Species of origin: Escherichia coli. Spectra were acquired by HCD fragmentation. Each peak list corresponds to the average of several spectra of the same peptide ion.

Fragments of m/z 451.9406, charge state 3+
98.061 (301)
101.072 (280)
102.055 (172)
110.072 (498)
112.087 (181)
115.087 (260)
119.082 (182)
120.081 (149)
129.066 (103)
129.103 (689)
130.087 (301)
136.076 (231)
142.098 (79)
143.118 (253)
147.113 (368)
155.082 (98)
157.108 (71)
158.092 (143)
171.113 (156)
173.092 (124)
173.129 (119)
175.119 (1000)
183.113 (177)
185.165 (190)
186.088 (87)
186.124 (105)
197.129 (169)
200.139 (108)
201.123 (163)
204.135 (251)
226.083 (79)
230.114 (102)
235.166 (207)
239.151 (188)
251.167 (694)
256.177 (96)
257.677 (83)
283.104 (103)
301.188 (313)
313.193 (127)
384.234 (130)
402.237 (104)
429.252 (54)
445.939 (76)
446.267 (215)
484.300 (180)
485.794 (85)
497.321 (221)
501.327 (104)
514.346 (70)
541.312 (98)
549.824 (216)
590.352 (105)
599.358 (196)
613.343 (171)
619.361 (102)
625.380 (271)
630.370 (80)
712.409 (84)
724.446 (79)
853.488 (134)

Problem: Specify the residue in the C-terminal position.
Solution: R, arginine.

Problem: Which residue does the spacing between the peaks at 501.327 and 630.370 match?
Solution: Here the gap is 129.043, a match for glutamate (E) with its residue mass of 129.043.

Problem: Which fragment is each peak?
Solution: 175.119: y1+ +R, 501.327: y4+ +GLR, 251.167: y4++, 630.370: y5+ +E, 429.252: y7++ +QV, 485.794: y8++ +I, 549.824: y9++ +Q, 256.177: b2+ +VR, 384.234: b3+ +Q, 497.321: b4+ +I, 625.380: b5+ +Q, 313.193: b5++, 724.446: b6+ +V, 853.488: b7+ +E, 590.352: b10++ +GLR, 157.108: y1-H2O+, 158.092: y1-NH3+, 484.300: y4-NH3+, 613.343: y5-NH3+, 712.409: y6-NH3+, 541.312: y9-NH3++, 619.361: y10-NH3++, 239.151: b2-NH3+, 120.081: b2-NH3++, 445.939: p-H2O+++, 446.267: p-NH3+++, 143.118: int GL-CO, 171.113: int GL, 101.072: immonium Q, 102.055: immonium E, 112.087: immonium R-NH3

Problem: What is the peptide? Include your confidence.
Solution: VRQIQVEGLRR - very strong, 99%

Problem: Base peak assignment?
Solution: The peak at m/z 175.119 belongs to y1+, i.e. the last residue (R), charge 1+.

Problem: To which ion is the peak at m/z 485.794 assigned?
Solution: The peak at m/z 485.794 is the ion y8++, which here means the last 8 residues (IQVEGLRR), charge 2+.

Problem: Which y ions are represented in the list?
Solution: y1, y4, y5, y7, y8 and y9.

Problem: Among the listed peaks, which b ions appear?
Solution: b2, b3, b4, b5, b6, b7 and b10.